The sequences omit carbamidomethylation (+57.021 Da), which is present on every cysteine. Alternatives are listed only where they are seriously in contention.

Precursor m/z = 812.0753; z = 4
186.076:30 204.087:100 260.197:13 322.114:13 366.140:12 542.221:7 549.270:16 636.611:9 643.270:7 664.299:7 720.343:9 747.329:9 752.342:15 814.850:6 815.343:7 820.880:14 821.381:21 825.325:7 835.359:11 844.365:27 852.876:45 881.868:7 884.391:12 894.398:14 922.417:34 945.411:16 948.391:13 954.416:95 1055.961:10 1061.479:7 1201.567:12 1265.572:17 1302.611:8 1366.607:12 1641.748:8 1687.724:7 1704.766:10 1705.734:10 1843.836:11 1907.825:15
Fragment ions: y2 = 260.197; y4 = 549.270; y5 = 664.299; y7 = 948.391; y8 = 1061.479; y10 = 1265.572; y11 = 1366.607; y12²⁺ = 752.342; y7-CH4SO = 884.391; y10-CH4SO = 1201.567; y11-CH4SO = 1302.611; y12-CH4SO²⁺ = 720.343; b3-NH3 = 322.114; ox HexNAc-H2O = 186.076; ox HexNAc = 204.087; ox HexHexNAc = 366.140; Y1³⁺ = 636.611; Y0²⁺ = 852.876; Y1²⁺ = 954.416; Y2²⁺ = 1055.961; Y0 = 1704.766; Y1 = 1907.825
ID: SN(+1540.53)HTGFLHM(+15.99)DCEIK (90%)
Mods: an N-glycan of composition HexNAc2Hex7 on N2 and oxidation on M9 | Theoretical neutral mass: 3244.2681 Da | Precursor mass error: +1.2 ppm | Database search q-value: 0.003 | Source protein: Inactive rhomboid protein 2 (RHBDF2, Q6PJF5) | Position in protein: 583-596 | Organism: Homo sapiens | Precursor neutral mass: 3244.272 Da

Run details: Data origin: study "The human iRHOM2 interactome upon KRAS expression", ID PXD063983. The material is from Homo sapiens. The sample: material: cells (anti-HA immunoprecipitate); genotype: HA-iRhom2 wild type; treatment: GFP control; medium: DMEM high glucose with 10% FBS; extract: anti-HA pull-down, on-bead tryptic digest. The digest was prepared with trypsin. The mass spectrometer used was Q Exactive, with HCD as the fragmentation method.